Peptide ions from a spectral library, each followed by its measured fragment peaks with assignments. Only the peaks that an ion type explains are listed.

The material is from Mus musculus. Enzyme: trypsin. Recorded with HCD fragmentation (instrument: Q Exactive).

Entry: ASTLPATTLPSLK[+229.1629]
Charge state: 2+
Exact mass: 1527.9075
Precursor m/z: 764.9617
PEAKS
• 230.170|72.2 whole tag
• 242.114|35.9 b3-H2O+
• 252.134|8.2 int. PAT-H2O
• 260.124|7.2 b3+
• 270.145|8.6 int. PAT
• 298.176|3.0 int. LPS
• 355.197|3.6 b4-H2O+
• 371.193|6.3 int. PATT
• 376.276|32.3 y1+
• 489.360|9.0 y2+
• 576.392|6.9 y3+
• 655.434|2.7 y4-H2O+
• 673.445|100.0 y4+
• 786.529|12.3 y5+
• 887.576|7.3 y6+
• 988.625|5.7 y7+
• 1156.714|13.2 y9+
$$$$
Certainty: 99%

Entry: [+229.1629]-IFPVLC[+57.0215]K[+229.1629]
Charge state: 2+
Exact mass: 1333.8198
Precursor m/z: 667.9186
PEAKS
• 120.081|10.9 immonium F
• 169.134|3.3 int. PV-CO
• 197.129|3.3 int. PV
• 217.134|3.2 int. FP-CO
• 230.170|100.0 whole tag
• 245.128|1.4 int. FP
• 315.259|28.7 a1+
• 343.254|43.8 b1+
• 344.197|2.8 int. FPV
• 376.276|27.6 y1+
• 423.259|1.4 y5++
• 462.328|6.5 a2+
• 490.322|20.0 b2+
• 536.307|15.5 y2+
• 649.390|16.8 y3+
• 658.449|2.9 a4+
• 686.443|7.0 b4+
• 748.458|4.0 y4+
• 799.528|2.7 b5+
• 845.512|27.0 y5+
• 992.580|15.9 y6+
$$$$
Certainty: 99%

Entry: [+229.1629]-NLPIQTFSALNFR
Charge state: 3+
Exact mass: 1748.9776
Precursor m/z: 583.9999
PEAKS
• 101.071|13.1 immonium Q
• 120.081|48.4 immonium F
• 158.093|4.7 y1-NH3+
• 175.119|8.9 y1+
• 228.135|2.9 int. LN
• 230.170|18.1 whole tag
• 234.124|3.0 int. NF-CO
• 262.119|2.2 int. NF
• 305.161|3.7 y2-NH3+
• 316.218|2.6 a1+
• 322.187|4.0 y2+
• 344.213|28.7 b1+
• 419.204|6.3 y3-NH3+
• 429.302|17.7 a2+
• 436.230|6.4 y3+
• 457.297|100.0 b2+
• 549.315|9.4 y4+
• 554.350|11.5 b3+
• 620.352|11.3 y5+
• 639.439|10.6 a4+
• 667.434|31.1 b4+
• 707.384|28.9 y6+
• 795.492|6.6 b5+
• 854.452|10.8 y7+
• 878.529|4.3 b6-H2O+
• 955.500|12.9 y8+
• 1065.546|2.3 y9-H2O+
• 1066.537|3.1 y9-NH3+
• 1083.559|4.0 y9+
$$$$
Certainty: 99%

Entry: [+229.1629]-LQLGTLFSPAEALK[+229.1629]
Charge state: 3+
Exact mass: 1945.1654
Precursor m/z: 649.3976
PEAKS
• 120.081|83.4 immonium F
• 141.102|31.6 int. PA-CO
• 157.097|7.4 int. SP-CO
• 169.097|38.7 int. PA
• 185.092|10.1 int. SP
• 201.087|8.4 int. AE
• 230.170|49.5 whole tag
• 235.108|5.1 int. FS
• 256.129|10.8 int. SPA
• 298.140|24.6 int. PAE
• 315.259|5.8 a1+
• 343.254|15.4 b1+
• 369.177|14.6 int. PAEA
• 371.737|6.5 y5-H2O++
• 376.276|100.0 y1+
• 385.172|4.9 int. SPAE
• 429.268|8.4 y6++
• 471.313|42.2 b2+
• 489.360|68.3 y2+
• 556.402|5.7 a3+
• 560.397|54.4 y3+
• 584.397|17.8 b3+
• 641.418|26.6 b4+
• 671.430|8.4 y4-H2O+
• 689.440|37.3 y4+
• 714.471|18.0 a5+
• 724.456|35.8 b5-H2O+
• 742.466|74.8 b5+
• 760.477|28.3 y5+
• 827.556|10.9 a6+
• 837.539|14.3 b6-H2O+
• 855.550|54.1 b6+
• 857.528|38.2 y6+
• 944.562|9.9 y7+
• 974.622|5.5 a7+
• 1002.619|21.9 b7+
• 1061.658|7.3 a8+
• 1071.638|10.0 b8-H2O+
• 1089.650|14.0 b8+
$$$$
Certainty: 99%

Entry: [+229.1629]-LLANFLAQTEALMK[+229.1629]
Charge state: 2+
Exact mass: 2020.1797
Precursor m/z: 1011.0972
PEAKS
• 120.081|15.5 immonium F
• 230.170|100.0 whole tag
• 315.259|24.1 a1+
• 343.254|49.2 b1+
• 376.276|40.4 y1+
• 428.343|4.6 a2+
• 456.338|23.5 b2+
• 507.316|13.4 y2+
• 527.375|18.9 b3+
• 613.423|5.2 a4+
• 620.398|4.4 y3+
• 641.418|41.3 b4+
• 691.436|11.4 y4+
• 760.488|14.9 a5+
• 788.484|16.9 b5+
• 820.479|6.9 y5+
• 901.569|18.4 b6+
• 921.530|5.8 y6+
• 972.612|3.9 b7+
$$$$
Certainty: 99%